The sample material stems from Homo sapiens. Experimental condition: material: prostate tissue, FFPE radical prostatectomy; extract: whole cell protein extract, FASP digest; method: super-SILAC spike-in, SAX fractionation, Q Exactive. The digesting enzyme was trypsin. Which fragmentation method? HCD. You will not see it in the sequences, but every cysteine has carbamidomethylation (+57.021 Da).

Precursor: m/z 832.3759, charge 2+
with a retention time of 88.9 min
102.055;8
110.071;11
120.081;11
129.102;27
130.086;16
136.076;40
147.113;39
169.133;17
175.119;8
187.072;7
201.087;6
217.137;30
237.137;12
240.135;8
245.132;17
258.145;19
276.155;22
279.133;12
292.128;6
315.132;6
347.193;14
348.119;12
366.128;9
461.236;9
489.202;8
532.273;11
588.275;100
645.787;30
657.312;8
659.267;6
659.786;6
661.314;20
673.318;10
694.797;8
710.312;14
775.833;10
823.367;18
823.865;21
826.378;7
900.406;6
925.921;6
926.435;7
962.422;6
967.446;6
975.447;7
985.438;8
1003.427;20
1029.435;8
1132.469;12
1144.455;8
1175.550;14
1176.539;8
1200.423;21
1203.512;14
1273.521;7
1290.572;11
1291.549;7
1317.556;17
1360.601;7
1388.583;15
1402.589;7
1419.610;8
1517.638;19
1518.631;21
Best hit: LMEN(deam)GRWDEANAEK (confidence 0.99)
Monoisotopic mass: 1662.7308 Da | Mass error: +3.9 ppm | Share of listed intensity explained: 68% | Species: Homo sapiens | Precursor neutral mass: 1662.737 Da
Ions assigned:
imm. E	102.06
y1-H2O	129.10
y1-NH3	130.09
y1	147.11
internal EA	201.09
a2	217.14
b2	245.13
y2-H2O	258.15
y2	276.16
internal EAN	315.13
y3	347.19
y4	461.24
b4	489.20
y5	532.27
y10 2+	588.28
y11 2+	645.79
y6	661.31
b12 2+	694.80
y12 2+	710.31
y13 2+	775.83
p-H2O 2+	823.37
p-NH3 2+	823.87
y8	962.42
b8	1003.43
b9	1132.47
y10	1175.55
b10	1203.51
y11	1290.57
b11	1317.56
a12	1360.60
b12	1388.58
y12-NH3	1402.59
y12	1419.61
b13	1517.64
b13 M+1	1518.63